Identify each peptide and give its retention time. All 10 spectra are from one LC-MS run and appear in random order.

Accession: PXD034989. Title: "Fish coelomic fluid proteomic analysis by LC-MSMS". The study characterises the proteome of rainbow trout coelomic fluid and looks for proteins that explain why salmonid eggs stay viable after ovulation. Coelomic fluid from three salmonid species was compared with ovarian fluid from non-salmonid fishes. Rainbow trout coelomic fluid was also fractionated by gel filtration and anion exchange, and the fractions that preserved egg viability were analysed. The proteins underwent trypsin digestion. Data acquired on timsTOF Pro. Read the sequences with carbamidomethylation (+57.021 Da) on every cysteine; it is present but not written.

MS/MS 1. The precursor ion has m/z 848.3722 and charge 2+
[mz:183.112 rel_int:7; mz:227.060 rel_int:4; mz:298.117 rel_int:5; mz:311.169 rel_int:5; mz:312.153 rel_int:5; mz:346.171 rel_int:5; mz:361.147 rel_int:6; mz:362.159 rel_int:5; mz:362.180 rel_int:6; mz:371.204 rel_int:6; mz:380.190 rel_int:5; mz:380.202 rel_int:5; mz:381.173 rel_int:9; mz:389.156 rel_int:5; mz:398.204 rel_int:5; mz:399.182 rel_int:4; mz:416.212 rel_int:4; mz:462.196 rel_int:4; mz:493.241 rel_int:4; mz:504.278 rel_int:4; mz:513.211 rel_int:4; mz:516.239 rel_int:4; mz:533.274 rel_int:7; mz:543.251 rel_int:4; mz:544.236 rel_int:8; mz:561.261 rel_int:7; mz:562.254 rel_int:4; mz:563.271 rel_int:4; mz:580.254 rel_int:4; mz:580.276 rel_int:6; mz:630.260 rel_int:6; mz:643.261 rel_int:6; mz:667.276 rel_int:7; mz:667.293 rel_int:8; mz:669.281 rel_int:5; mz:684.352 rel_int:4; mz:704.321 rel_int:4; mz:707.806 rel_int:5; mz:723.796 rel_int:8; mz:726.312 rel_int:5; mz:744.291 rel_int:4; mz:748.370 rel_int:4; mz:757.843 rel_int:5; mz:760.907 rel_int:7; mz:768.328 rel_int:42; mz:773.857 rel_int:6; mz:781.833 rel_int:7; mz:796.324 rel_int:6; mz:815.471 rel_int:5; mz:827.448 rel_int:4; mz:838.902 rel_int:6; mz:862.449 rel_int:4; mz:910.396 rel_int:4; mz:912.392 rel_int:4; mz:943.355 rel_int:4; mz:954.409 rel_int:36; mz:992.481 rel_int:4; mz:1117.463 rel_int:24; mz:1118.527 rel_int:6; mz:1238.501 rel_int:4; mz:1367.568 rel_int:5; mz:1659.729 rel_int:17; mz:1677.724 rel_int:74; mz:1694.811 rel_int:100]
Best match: QVTSYYWTSSSCAR, 0.99
Interpreted peaks:
* 311.17 = b3-H2O+
* 312.15 = b3-NH3+
* 389.16 = y3-NH3+
* 398.20 = b4-H2O+
* 399.18 = b4-NH3+
* 416.21 = b4+
* 462.20 = int. WTSS
* 513.21 = int. YYW
* 561.26 = b5-H2O+
* 562.25 = b5-NH3+
* 580.25 = y5+
* 667.28 = y6+
* 768.33 = y7+
* 910.40 = b7-H2O+
* 954.41 = y8+
* 1117.46 = y9+
* 1367.57 = y11+
RT (min): 40.8

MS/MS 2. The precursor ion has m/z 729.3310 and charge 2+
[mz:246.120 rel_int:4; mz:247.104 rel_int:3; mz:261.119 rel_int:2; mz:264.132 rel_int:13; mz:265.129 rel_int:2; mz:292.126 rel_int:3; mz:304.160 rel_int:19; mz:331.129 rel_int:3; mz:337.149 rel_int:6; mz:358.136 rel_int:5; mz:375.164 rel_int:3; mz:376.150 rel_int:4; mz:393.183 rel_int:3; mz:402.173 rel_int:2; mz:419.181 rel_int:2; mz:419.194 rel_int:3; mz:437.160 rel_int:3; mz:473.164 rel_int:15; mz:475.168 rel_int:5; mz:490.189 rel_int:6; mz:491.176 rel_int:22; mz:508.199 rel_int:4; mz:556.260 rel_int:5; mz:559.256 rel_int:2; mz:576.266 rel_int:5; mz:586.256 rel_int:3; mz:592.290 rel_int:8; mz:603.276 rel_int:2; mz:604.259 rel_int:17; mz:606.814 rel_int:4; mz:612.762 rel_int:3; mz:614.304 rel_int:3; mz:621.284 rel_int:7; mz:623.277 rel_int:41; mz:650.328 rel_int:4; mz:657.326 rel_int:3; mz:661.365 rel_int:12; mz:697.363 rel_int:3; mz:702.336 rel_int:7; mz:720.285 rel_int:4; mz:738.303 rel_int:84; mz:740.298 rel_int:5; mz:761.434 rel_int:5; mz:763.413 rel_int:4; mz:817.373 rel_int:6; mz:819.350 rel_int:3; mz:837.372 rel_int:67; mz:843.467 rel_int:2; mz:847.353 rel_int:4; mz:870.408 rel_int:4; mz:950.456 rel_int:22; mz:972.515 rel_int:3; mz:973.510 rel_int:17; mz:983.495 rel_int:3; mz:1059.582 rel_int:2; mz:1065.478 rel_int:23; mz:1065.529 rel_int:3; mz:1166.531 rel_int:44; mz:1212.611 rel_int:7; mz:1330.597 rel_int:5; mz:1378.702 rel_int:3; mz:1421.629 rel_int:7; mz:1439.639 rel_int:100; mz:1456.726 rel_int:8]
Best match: QYTDLVDGFDER, 0.99
Interpreted peaks:
* 264.13 = a2+
* 292.13 = b2+
* 304.16 = y2+
* 375.16 = b3-H2O+
* 376.15 = b3-NH3+
* 393.18 = b3+
* 419.19 = y3+
* 490.19 = b4-H2O+
* 491.18 = b4-NH3+
* 508.20 = b4+
* 603.28 = b5-H2O+
* 604.26 = b5-NH3+
* 621.28 = b5+
* 623.28 = y5+
* 702.34 = b6-H2O+
* 720.29 = y6-H2O+
* 738.30 = y6+
* 817.37 = b7-H2O+
* 819.35 = y7-H2O+
* 837.37 = y7+
* 950.46 = y8+
* 1065.48 = y9+
* 1166.53 = y10+
RT (min): 60.0

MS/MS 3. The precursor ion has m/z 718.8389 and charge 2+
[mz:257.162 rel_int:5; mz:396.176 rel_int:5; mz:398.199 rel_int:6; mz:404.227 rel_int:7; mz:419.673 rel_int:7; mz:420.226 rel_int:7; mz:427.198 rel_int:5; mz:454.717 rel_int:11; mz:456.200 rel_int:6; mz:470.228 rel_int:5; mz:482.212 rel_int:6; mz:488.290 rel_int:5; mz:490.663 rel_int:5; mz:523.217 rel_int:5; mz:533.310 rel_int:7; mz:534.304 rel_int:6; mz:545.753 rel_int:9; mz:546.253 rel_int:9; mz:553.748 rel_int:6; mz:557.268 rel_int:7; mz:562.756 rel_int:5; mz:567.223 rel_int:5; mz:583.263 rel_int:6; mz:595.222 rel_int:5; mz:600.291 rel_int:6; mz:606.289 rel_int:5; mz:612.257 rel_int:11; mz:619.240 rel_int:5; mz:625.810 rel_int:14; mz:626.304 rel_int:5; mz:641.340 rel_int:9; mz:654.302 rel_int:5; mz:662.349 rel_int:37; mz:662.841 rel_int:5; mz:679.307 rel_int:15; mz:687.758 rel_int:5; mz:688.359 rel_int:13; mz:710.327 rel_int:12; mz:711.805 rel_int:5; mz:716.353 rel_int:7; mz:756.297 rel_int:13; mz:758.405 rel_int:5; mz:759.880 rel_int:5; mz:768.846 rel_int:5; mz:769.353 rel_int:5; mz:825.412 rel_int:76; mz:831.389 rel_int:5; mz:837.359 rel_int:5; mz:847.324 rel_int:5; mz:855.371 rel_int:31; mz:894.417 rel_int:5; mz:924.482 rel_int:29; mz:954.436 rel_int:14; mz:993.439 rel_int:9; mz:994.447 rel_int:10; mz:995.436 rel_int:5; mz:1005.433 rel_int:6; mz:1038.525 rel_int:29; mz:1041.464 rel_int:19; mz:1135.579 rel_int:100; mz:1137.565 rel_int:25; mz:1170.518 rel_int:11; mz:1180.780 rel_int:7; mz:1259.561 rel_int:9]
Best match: DADPNVYELLCK, 0.99
Interpreted peaks:
* 420.23 = y3+
* 533.31 = y4+
* 612.26 = b6+
* 625.81 = y10++
* 662.35 = y5+
* 710.33 = precursor-NH3++
* 825.41 = y6+
* 924.48 = y7+
* 1038.53 = y8+
* 1135.58 = y9+
RT (min): 70.1

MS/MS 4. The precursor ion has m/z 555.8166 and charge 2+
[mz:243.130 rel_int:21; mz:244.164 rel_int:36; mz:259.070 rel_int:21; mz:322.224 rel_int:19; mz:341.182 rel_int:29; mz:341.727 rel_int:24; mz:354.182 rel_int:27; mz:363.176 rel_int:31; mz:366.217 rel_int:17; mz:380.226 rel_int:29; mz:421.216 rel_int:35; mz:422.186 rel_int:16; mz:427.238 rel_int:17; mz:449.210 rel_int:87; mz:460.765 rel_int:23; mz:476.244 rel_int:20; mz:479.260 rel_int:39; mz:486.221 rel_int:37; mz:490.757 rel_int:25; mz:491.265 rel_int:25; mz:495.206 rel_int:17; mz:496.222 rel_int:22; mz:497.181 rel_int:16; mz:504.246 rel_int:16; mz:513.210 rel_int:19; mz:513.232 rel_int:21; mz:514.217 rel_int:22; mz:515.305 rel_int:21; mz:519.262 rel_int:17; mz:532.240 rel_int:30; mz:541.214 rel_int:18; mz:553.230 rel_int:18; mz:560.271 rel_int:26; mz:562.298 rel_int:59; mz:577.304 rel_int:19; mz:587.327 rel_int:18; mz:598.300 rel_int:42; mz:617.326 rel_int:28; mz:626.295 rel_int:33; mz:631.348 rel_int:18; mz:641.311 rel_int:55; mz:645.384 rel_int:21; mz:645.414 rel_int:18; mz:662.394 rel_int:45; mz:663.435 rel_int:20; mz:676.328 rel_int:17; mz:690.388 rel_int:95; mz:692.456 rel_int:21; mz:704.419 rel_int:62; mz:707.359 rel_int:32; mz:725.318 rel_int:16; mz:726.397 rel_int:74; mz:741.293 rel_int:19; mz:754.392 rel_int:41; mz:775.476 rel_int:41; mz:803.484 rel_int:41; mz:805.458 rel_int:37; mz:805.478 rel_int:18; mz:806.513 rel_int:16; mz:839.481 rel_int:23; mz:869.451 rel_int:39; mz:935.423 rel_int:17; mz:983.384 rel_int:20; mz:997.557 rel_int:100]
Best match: IKM[Oxidation]EVHLPK, 0.95
Interpreted peaks:
* 244.16 = y2+
* 490.76 = y8-NH3++
* 617.33 = b5+
* 690.39 = b6-CH4SO+
* 704.42 = y6-H2O+
* 726.40 = a6+
* 754.39 = b6+
* 805.46 = y7-CH4SO+
* 869.45 = y7+
* 997.56 = y8+
RT (min): 14.0

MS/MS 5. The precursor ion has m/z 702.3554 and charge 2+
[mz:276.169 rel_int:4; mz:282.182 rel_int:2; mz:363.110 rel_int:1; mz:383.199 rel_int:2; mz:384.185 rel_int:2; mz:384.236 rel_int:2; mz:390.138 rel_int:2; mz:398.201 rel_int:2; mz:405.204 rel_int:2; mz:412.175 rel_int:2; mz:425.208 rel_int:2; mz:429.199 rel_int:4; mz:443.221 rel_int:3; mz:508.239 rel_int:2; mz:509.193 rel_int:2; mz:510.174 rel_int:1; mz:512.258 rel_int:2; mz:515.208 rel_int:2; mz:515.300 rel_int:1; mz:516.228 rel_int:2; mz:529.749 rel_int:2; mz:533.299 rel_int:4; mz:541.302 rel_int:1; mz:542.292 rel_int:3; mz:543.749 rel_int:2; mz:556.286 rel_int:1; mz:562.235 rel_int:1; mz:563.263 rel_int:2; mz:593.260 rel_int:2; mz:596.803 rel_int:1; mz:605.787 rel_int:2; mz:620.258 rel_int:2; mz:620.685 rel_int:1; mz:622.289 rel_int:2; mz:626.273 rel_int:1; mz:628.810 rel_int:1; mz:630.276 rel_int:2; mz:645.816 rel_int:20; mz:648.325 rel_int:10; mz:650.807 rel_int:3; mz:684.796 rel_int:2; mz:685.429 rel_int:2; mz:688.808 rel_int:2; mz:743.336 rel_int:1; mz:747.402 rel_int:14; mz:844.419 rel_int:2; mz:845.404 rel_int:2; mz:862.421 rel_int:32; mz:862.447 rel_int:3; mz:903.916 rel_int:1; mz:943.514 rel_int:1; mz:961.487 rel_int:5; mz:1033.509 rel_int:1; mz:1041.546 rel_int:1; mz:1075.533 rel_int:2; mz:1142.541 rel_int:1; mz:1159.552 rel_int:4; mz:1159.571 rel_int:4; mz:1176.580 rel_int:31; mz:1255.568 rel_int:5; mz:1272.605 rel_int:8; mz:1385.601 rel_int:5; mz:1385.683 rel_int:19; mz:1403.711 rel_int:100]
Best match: INTNVDVDKETR, 0.99
Interpreted peaks:
* 276.17 = y2+
* 405.20 = y3+
* 425.21 = b4-H2O+
* 429.20 = int. VDVD
* 443.22 = b4+
* 515.30 = y4-H2O+
* 529.75 = y9-NH3++
* 533.30 = y4+
* 542.29 = b5+
* 645.82 = y11++
* 648.33 = y5+
* 747.40 = y6+
* 844.42 = y7-H2O+
* 845.40 = y7-NH3+
* 862.42 = y7+
* 961.49 = y8+
* 1075.53 = y9+
* 1159.55 = y10-NH3+
* 1176.58 = y10+
* 1272.61 = y11-H2O+
* 1403.71 = precursor+
RT (min): 19.5

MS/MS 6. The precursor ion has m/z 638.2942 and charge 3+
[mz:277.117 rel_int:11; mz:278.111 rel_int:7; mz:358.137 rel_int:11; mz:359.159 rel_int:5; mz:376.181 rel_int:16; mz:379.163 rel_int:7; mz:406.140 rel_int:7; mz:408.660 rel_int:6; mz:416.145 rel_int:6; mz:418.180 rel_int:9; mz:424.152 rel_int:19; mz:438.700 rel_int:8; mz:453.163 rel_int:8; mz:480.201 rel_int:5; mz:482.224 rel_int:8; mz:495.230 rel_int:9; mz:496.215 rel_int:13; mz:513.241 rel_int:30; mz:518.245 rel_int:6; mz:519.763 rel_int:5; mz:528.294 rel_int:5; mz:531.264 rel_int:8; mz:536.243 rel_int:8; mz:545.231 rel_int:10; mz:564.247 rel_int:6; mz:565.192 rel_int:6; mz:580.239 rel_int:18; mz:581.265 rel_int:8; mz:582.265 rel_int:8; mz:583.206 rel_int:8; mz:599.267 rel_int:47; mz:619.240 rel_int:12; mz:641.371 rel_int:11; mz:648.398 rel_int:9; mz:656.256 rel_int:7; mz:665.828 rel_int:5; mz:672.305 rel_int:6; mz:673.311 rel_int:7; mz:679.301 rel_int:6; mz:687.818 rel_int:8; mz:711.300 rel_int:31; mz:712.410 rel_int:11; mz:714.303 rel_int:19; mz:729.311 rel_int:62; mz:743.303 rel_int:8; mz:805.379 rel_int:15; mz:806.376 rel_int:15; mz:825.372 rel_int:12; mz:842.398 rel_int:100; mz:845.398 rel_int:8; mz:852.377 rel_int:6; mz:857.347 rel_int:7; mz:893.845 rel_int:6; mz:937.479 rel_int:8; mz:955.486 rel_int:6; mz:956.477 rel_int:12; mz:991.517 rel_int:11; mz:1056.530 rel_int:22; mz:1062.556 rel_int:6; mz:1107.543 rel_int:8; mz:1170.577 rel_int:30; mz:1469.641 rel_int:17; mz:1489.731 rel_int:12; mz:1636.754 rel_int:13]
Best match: FEM[Oxidation]VGYNTLLESHNDK, 0.99
Interpreted peaks:
* 277.12 = b2+
* 278.11 = int. YN
* 359.16 = y3-NH3+
* 376.18 = y3+
* 406.14 = b3-H2O+
* 424.15 = b3+
* 495.23 = y4-H2O+
* 496.22 = y4-NH3+
* 513.24 = y4+
* 519.76 = y9-H2O++
* 580.24 = b5+
* 582.27 = y5-H2O+
* 711.30 = y6-H2O+
* 729.31 = y6+
* 743.30 = b6+
* 825.37 = y7-NH3+
* 842.40 = y7+
* 857.35 = b7+
* 937.48 = y8-H2O+
* 955.49 = y8+
* 1056.53 = y9+
* 1170.58 = y10+
* 1489.73 = y13+
* 1636.75 = y14+
RT (min): 51.0

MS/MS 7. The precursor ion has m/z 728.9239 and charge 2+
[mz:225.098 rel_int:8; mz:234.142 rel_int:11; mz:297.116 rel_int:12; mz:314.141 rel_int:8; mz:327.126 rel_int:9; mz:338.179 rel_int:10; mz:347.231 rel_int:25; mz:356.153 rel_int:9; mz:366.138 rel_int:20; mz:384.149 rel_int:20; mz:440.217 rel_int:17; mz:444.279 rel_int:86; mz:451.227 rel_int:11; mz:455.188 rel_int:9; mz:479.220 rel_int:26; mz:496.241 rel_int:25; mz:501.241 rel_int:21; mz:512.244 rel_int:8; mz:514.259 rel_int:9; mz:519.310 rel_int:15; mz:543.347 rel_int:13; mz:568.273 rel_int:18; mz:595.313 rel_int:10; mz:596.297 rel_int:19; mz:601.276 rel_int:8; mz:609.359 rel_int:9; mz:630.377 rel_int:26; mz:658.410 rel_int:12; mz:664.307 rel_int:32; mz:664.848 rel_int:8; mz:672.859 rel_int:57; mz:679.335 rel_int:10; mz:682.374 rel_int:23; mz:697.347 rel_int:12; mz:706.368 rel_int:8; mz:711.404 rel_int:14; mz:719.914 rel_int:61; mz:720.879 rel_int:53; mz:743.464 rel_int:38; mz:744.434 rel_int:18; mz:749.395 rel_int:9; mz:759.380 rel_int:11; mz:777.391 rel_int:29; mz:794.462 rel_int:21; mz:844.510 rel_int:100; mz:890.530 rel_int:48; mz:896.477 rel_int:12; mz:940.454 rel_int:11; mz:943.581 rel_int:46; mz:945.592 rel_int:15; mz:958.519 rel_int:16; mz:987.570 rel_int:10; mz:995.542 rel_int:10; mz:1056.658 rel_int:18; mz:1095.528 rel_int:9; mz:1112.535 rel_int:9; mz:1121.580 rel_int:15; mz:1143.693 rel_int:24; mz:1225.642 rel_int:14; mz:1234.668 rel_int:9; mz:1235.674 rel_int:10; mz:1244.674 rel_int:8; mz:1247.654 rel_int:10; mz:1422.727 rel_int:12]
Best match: QGQSLVTLSVPVTK, 0.99
Interpreted peaks:
* 297.12 = b3-NH3+
* 314.14 = b3+
* 347.23 = y3+
* 384.15 = b4-NH3+
* 444.28 = y4+
* 514.26 = b5+
* 543.35 = y5+
* 595.31 = b6-H2O+
* 596.30 = b6-NH3+
* 630.38 = y6+
* 697.35 = b7-NH3+
* 719.91 = precursor-H2O++
* 743.46 = y7+
* 844.51 = y8+
* 896.48 = b9-H2O+
* 943.58 = y9+
* 995.54 = b10-H2O+
* 1056.66 = y10+
* 1143.69 = y11+
Probable second peptide in the scan: TLEQEISPTLISK (2+, m/z 729.91): y2+ 234.14, b5+ 601.28, y6+ 658.41, y9+ 987.57, y11+ 1244.67
RT (min): 61.0

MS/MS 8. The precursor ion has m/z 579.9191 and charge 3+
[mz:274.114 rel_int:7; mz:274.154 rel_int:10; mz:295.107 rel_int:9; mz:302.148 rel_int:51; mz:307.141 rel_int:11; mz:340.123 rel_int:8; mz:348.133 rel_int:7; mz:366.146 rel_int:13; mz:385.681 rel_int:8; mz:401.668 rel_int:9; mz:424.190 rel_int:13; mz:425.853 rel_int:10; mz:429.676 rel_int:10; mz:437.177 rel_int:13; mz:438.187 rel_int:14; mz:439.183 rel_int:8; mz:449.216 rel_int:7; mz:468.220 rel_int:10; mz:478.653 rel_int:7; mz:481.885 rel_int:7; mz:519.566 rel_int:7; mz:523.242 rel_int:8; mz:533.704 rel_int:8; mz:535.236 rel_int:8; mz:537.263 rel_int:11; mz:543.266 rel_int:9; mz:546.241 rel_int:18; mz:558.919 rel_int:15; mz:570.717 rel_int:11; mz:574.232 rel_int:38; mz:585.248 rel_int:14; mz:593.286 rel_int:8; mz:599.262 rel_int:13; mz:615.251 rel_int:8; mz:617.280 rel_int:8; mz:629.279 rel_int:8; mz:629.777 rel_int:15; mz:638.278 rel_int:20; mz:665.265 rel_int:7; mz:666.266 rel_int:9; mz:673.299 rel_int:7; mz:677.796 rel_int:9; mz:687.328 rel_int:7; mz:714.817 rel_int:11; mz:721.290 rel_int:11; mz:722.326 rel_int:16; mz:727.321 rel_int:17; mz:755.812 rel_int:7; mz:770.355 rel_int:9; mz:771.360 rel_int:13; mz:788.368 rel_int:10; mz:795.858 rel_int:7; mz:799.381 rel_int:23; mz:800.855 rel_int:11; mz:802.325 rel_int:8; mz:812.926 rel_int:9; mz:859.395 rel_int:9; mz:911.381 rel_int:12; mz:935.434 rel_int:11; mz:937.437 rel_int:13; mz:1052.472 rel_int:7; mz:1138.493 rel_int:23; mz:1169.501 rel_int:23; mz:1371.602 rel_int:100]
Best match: M[Oxidation]FAPHSDHITFMCK, 0.99
Interpreted peaks:
* 295.11 = b2+
* 302.15 = b3-CH4SO+
* 307.14 = y2+
* 340.12 = int. HSD
* 348.13 = b3-H2O+
* 366.15 = b3+
* 437.18 = int. PHSD
* 438.19 = y3+
* 481.89 = y12+++
* 574.23 = int. PHSDH
* 585.25 = y4+
* 629.28 = y10-H2O++
* 638.28 = y10++
* 677.80 = y11-H2O++
* 722.33 = y12++
* 795.86 = y13++
* 799.38 = y6+
* 802.33 = b7+
* 1138.49 = y9+
RT (min): 36.5

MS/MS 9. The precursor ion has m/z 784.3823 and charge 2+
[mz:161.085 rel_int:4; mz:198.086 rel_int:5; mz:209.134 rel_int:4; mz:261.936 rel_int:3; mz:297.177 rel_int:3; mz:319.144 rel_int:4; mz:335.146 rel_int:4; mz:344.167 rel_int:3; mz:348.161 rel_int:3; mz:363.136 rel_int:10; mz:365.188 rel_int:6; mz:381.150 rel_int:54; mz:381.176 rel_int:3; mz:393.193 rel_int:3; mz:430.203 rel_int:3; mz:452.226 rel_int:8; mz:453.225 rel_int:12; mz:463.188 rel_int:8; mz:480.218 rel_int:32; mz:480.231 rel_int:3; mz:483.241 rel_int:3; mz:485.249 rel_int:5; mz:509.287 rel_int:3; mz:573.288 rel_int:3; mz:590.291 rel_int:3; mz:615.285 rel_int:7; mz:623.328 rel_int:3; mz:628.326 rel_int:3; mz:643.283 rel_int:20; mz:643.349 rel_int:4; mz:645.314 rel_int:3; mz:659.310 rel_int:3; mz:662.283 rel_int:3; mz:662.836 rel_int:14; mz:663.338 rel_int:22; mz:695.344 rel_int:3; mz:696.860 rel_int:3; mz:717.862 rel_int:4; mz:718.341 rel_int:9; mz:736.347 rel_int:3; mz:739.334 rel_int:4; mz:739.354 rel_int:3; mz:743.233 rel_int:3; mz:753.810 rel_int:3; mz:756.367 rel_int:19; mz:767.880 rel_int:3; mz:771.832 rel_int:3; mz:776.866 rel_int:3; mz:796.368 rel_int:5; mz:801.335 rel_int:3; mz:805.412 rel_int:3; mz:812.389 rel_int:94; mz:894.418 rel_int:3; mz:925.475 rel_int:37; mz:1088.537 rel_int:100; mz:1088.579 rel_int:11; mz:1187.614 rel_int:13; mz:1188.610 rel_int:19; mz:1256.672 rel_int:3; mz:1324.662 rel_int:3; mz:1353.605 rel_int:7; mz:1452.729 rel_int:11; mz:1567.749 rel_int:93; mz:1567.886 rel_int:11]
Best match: DQHVYLPTEYFR, 0.99
Interpreted peaks:
* 363.14 = b3-H2O+
* 381.15 = b3+
* 452.23 = a4+
* 463.19 = b4-NH3+
* 480.22 = b4+
* 485.25 = y3+
* 615.29 = a5+
* 643.28 = b5+
* 662.84 = y10++
* 663.34 = y10++ isotope
* 717.86 = y11-H2O++
* 739.33 = b6-NH3+
* 756.37 = b6+
* 812.39 = y6+
* 925.48 = y7+
* 1088.54 = y8+
* 1187.61 = y9+
* 1188.61 = y9+ isotope
* 1324.66 = y10+
* 1452.73 = y11+
* 1567.75 = precursor+
RT (min): 64.4

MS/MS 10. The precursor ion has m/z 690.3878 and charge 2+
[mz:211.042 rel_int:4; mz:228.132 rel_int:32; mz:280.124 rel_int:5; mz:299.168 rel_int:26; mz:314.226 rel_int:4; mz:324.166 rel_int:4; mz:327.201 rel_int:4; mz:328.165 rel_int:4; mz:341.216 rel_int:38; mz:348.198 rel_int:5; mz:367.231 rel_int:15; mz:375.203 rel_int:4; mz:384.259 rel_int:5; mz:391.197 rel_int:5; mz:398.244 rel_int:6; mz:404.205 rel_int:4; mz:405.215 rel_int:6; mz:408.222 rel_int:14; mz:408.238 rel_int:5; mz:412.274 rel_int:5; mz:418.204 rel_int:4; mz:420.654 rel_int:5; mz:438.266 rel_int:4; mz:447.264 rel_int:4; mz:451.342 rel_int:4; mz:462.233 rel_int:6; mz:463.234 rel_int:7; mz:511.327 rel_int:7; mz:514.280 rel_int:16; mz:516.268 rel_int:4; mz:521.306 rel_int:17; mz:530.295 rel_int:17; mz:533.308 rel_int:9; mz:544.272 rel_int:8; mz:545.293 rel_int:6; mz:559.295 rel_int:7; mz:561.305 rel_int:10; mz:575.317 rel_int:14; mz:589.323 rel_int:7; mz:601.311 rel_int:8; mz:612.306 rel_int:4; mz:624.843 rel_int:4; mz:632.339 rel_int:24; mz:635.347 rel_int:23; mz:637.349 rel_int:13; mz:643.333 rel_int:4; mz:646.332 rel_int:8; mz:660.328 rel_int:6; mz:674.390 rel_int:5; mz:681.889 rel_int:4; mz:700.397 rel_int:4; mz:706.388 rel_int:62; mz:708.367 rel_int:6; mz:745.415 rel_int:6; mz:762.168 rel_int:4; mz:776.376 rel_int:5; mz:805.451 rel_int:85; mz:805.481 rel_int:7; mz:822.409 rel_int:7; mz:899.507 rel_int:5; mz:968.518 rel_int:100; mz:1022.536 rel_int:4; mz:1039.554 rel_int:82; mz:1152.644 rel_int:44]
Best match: LNLAYVANLFNK, 0.99
Interpreted peaks:
* 228.13 = b2+
* 299.17 = int. NLA
* 341.22 = b3+
* 375.20 = int. NLF
* 391.20 = y3-NH3+
* 408.22 = y3+
* 462.23 = int. NLAY
* 521.31 = y4+
* 575.32 = b5+
* 635.35 = y5+
* 674.39 = b6+
* 706.39 = y6+
* 745.42 = b7+
* 805.45 = y7+
* 968.52 = y8+
* 1022.54 = y9-NH3+
* 1039.55 = y9+
* 1152.64 = y10+
RT (min): 85.1